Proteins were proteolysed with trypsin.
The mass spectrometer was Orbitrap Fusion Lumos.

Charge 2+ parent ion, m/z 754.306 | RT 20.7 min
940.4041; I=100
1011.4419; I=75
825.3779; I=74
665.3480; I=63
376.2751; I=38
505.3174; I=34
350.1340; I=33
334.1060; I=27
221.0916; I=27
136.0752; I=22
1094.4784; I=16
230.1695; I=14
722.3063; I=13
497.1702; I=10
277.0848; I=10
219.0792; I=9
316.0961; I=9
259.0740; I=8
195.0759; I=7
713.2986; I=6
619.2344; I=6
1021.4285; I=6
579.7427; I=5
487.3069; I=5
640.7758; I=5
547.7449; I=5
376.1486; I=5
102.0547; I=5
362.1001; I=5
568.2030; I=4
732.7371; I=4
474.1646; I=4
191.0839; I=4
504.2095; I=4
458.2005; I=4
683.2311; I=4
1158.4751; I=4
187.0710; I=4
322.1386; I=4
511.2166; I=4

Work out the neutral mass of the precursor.
Mass (neutral) 1506.597 Da, computed as (m/z − 1.00728) × 2.

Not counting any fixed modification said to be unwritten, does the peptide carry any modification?
Yes. Reportable: oxidation on M4, carbamidomethylation on C7, carbamidomethylation on C8 and a TMT 6/10/11-plex tag on K10.

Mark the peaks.
376.28: y1; 505.32: y2; 665.35: y3; 825.38: y4; 940.40: y5; 1011.44: y6; 1158.48: y7; 579.74: y7(2+); 221.09: b2; 350.13: b3; 497.17: b4; 568.20: b5; 683.23: b6; 487.31: y2-18; 1094.48: y7-64; 547.74: y7-64(2+); 504.21: b5-64; 619.23: b6-64; 322.14: a3; 722.31: p-64(2+); 187.07: internal GE; 191.08: internal M(+15.99)A-28; 219.08: internal M(+15.99)A; 259.07: internal EM(+15.99)-18; 277.08: internal EM(+15.99); 316.10: internal GEM(+15.99)-18; 334.11: internal GEM(+15.99); 102.05: E immonium; 136.08: Y immonium; 230.17: tag ion

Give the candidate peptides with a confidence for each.
1) YGEM(+15.99)ADC(+57.02)C(+57.02)EK(+229.16): secure

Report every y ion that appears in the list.
y1, y2, y3, y4, y5, y6 and y7.

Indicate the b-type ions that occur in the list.
b2, b3, b4, b5 and b6.

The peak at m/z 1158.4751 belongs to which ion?
m/z 1158.4751 is assigned as y7, that is, the last 7 residues (MADCCEK), charge 1+.

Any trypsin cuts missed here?
None present.